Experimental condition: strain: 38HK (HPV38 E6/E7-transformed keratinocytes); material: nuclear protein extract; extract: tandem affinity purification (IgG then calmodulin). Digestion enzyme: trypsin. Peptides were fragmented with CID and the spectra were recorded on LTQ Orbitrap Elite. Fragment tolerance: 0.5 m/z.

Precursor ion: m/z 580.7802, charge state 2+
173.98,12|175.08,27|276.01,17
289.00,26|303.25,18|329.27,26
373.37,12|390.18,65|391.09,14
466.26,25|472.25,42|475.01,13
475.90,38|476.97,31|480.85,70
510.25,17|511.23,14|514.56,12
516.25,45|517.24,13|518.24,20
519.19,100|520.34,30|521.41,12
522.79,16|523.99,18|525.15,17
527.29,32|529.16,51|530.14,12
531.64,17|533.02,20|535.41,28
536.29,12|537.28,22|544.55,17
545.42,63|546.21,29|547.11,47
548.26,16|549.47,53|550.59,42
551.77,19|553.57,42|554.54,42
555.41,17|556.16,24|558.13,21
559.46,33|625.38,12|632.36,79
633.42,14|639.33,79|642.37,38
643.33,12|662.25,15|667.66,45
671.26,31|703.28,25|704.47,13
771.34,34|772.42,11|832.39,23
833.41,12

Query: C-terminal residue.
The residue is arginine (R).

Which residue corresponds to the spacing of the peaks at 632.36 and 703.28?
The separation is 70.92, consistent with alanine (A) at residue mass 71.04.

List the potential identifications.
* AEQEALESQR, probability 99%

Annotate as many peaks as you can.
y1 175.08
y2 303.25
b3 329.27
y3 390.18
y3 iso1 391.09
y8²⁺ 480.85
y4 519.19
y4 iso1 520.34
b5 529.16
b5 iso1 530.14
y9²⁺ 545.42
y5 632.36
y5 iso1 633.42
b6 642.37
b6 iso1 643.33
y6 703.28
y6 iso1 704.47
b7 771.34
b7 iso1 772.42
y7 832.39
y7 iso1 833.41

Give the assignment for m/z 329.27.
The ion observed at m/z 329.27 is b3. It represents the first 3 residues (AEQ), charge 1+.

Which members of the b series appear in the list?
b3, b5, b6 and b7.